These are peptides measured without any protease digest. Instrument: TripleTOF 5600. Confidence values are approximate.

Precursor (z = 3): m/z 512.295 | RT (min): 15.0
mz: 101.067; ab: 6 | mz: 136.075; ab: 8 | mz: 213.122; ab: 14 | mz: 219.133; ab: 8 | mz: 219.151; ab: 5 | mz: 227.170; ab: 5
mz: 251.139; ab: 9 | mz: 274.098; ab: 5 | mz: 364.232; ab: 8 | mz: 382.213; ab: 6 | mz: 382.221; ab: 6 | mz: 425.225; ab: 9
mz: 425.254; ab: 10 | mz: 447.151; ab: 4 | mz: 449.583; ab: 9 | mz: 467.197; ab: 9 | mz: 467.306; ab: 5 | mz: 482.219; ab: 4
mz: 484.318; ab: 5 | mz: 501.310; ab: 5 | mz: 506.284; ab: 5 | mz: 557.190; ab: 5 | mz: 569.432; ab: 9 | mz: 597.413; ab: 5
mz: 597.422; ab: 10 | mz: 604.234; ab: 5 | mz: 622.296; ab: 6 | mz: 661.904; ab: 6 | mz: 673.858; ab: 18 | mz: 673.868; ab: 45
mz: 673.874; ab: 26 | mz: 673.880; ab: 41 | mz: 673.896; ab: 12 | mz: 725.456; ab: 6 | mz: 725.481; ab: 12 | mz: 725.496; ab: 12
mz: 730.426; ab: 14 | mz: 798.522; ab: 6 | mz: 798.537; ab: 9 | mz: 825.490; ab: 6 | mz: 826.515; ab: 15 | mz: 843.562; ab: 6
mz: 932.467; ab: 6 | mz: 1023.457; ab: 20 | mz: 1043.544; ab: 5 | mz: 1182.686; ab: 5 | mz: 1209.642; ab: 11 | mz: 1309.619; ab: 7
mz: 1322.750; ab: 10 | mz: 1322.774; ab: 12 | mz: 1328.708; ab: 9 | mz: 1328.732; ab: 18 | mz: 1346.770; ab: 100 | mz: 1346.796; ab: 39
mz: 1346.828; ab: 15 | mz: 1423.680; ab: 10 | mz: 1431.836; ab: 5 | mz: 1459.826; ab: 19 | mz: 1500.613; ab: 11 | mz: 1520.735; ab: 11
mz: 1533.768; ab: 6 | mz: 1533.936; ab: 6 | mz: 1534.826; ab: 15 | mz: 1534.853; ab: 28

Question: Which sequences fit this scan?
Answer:
* LTRLLQTKNYDIG (99%)

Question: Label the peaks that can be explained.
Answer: imm. Y = 136.08, y4+ = 467.20, b4-NH3+ = 467.31, b4+ = 484.32, prec-H2O+++ = 506.28, b5+ = 597.41, b11++ = 673.87, b6+ = 725.46, b12++ = 730.43, a7+ = 798.52, b7+ = 826.52, b11-H2O+ = 1328.73, b11+ = 1346.77, a12+ = 1431.84, b12+ = 1459.83, prec+ = 1534.85

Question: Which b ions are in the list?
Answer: b4, b5, b6, b7, b11 and b12.

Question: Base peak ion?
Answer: m/z 1346.770 is identified as b11+, representing the first 11 residues (LTRLLQTKNYD), charge 1+.

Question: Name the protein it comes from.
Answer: Sequestosome-1 (SQSTM1, Q13501), residues 413 to 425.